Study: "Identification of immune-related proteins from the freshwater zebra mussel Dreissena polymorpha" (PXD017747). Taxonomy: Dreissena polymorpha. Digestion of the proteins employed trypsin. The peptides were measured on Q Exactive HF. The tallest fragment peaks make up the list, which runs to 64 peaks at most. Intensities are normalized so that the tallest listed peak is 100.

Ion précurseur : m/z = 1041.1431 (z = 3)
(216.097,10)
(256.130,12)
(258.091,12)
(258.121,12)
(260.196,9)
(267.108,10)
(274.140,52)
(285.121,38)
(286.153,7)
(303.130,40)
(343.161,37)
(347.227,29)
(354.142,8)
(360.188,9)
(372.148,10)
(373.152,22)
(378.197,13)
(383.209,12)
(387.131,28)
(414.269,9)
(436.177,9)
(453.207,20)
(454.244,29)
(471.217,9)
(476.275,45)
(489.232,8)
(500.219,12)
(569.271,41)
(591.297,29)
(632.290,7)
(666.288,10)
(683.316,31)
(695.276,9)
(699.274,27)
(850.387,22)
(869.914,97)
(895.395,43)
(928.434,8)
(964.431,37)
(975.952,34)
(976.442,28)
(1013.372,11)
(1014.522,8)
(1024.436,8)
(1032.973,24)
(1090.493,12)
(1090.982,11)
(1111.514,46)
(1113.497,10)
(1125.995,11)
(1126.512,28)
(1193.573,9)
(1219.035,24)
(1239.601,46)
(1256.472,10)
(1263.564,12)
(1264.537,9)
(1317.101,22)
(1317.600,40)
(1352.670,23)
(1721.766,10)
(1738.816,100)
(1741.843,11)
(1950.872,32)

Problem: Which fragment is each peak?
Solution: y2+ +LK (260.196) | y3+ +S (347.227) | y4+ +E (476.275) | y5+ +D (591.297) | y7+ +C(+57.02)V (850.387) | y8+ +N (964.431) | y9+ +F (1111.514) | y10+ +K (1239.601) | y11+ +I (1352.670) | y14+ +PC(+57.02)E (1738.816) | y14++ (869.914) | y16+ +PD (1950.872) | y16++ (975.952) | y17++ +N (1032.973) | y18++ +D (1090.493) | y19++ +A (1125.995) | y20++ +W (1219.035) | y22++ +PV (1317.101) | b3+ +SVS (274.140) | b5+ +SQ (489.232) | y14-NH3+ (1721.766) | b3-H2O+ (256.130) | b4-H2O+ (343.161) | b5-H2O+ (471.217) | int. SQ (216.097) | int. PC(+57.02) (258.091) | int. WA (258.121) | int. SSQ-H2O (285.121) | int. VW (286.153) | int. SSQ (303.130) | int. WAD (373.152) | int. PVW (383.209) | int. PC(+57.02)E (387.131) | int. PVWA (454.244) | int. PC(+57.02)EI (500.219) | int. PVWAD (569.271) | int. PVWADN (683.316) | y22++ M+1 (1317.600)

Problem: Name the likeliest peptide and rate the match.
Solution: SVSSQPVWADNPDPC(+57.02)EIKFNC(+57.02)VDESLK (near certain)

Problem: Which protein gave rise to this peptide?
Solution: Nudix hydrolase domain-containing protein (DPMN_008342, A0A9D4MZ36), residues 46 to 72.

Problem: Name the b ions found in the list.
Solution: b3 and b5.